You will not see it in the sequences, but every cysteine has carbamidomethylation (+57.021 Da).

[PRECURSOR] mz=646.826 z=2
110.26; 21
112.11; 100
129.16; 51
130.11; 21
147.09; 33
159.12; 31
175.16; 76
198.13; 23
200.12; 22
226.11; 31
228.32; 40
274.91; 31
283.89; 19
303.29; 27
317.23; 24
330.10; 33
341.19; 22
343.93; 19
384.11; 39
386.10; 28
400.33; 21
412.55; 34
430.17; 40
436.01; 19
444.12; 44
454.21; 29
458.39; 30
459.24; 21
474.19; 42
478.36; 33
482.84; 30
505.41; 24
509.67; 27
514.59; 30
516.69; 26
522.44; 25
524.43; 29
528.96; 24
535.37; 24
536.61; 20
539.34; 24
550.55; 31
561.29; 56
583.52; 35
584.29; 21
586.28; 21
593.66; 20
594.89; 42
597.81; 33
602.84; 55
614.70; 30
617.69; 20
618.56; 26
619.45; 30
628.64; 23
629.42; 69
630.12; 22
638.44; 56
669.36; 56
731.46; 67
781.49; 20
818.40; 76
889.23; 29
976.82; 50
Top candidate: ASGTSASGLSEAVR, confident
Calculated monoisotopic mass: 1291.6368 Da
Intensity explained: 21%
Bond coverage: 8 of 13
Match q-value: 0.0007
Precursor neutral mass: 1291.637 Da
Explained peaks:
ion	m/z
b2	159.12
y1	175.16
b3-H2O	198.13
b4	317.23
b5-H2O	386.10
y4	474.19
y11(2+)	539.34
y5	561.29
y7	731.46
y8	818.40

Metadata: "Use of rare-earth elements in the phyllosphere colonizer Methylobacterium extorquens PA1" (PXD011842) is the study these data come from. Species sampled: Methylorubrum extorquens PA1. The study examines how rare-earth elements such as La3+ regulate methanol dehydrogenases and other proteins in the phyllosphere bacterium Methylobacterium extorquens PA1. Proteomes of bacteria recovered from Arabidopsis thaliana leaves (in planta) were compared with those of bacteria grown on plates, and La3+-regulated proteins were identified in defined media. Sample details: strain: PA1; material: bacterial cells. Proteins were proteolysed with trypsin. Precursors were fragmented using HCD; instrument: Orbitrap Fusion. The fragment scans are low resolution (about ±0.5 m/z).